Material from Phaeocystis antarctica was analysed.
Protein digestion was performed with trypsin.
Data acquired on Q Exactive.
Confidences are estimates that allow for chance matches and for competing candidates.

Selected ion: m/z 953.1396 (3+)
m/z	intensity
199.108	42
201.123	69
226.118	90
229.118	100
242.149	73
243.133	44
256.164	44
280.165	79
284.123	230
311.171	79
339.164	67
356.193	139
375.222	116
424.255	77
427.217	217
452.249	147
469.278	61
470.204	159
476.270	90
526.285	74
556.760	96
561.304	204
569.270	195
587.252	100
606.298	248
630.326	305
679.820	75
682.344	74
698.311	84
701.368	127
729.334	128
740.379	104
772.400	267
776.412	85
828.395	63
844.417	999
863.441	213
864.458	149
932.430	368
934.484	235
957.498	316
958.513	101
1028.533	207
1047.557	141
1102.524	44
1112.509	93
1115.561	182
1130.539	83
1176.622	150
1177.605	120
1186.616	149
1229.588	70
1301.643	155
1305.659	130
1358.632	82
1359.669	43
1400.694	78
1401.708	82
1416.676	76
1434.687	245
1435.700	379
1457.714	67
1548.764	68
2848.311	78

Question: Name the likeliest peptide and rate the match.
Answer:
- ALAM(+15.99)QVAAC(+57.02)PTVEVVDASAIPADWVEK - secure

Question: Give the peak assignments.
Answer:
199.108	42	internal PT
201.123	69	internal TV
226.118	90	?
229.118	100	internal VE
242.149	73	internal VAA
243.133	44	?
256.164	44	b3+
280.165	79	?
284.123	230	internal PAD
311.171	79	?
339.164	67	?
356.193	139	?
375.222	116	y3+
424.255	77	?
427.217	217	internal PTVE
452.249	147	?
469.278	61	?
470.204	159	internal PADW
476.270	90	?
526.285	74	internal PTVEV
556.760	96	?
561.304	204	y4+
569.270	195	internal PADWV
587.252	100	?
606.298	248	?
630.326	305	b6+
679.820	75	?
682.344	74	?
698.311	84	internal PADWVE
701.368	127	b7+
729.334	128	?
740.379	104	?
772.400	267	b8+
776.412	85	?
828.395	63	?
844.417	999	y7+
863.441	213	?
864.458	149	y16++
932.430	368	b9+
934.484	235	?
957.498	316	y8+
958.513	101	?
1028.533	207	y9+
1047.557	141	?
1102.524	44	?
1112.509	93	b11-H2O+
1115.561	182	y10+
1130.539	83	b11+
1176.622	150	?
1177.605	120	?
1186.616	149	y11+
1229.588	70	b12+
1301.643	155	y12+
1305.659	130	?
1358.632	82	b13+
1359.669	43	?
1400.694	78	y13+
1401.708	82	y13+ 13C
1416.676	76	?
1434.687	245	?
1435.700	379	?
1457.714	67	b14+
1548.764	68	?
2848.311	78	?

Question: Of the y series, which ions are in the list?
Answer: y3, y4, y7, y8, y9, y10, y11, y12, y13 and y16.

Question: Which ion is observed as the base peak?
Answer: The peak at m/z 844.417 belongs to y7+, i.e. the last 7 residues (PADWVEK), charge 1+.